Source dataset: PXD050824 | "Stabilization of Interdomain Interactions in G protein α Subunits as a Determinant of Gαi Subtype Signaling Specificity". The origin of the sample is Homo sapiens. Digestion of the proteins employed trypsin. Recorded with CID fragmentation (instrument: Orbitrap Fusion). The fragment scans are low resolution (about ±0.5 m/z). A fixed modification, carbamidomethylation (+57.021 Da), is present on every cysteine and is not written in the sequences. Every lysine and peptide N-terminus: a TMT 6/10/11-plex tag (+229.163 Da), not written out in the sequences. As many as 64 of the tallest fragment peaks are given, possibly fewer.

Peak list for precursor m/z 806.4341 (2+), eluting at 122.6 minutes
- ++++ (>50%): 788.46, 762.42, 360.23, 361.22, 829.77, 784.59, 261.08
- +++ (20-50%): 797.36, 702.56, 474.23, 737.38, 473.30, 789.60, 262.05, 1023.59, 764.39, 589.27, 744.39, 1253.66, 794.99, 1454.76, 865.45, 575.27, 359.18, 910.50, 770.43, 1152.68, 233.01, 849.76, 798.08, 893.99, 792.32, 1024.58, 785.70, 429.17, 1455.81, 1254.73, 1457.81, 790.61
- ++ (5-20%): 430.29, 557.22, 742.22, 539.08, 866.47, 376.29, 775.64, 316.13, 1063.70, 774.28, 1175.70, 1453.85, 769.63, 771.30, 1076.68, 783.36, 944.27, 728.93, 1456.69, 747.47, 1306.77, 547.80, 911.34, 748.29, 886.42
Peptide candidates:
* ETEIYQTVLMR (secure)
Theoretical neutral mass: 1610.8541 Da | Bond coverage: 6 of 10 | Precursor neutral mass: 1610.854 Da | Stretches of unproven order: Q6-L9, M10-R11
Fragment matches:
mz,ion
359.18,b1
589.27,b3
702.56,b4
747.47,y6
797.36,p-H2O²⁺
865.45,b5
866.47,b5+i
910.50,y7
911.34,y7+i
1023.59,y8
1024.58,y8+i
1152.68,y9
1175.70,b8-H2O
1253.66,y10
1254.73,y10+i
1306.77,b9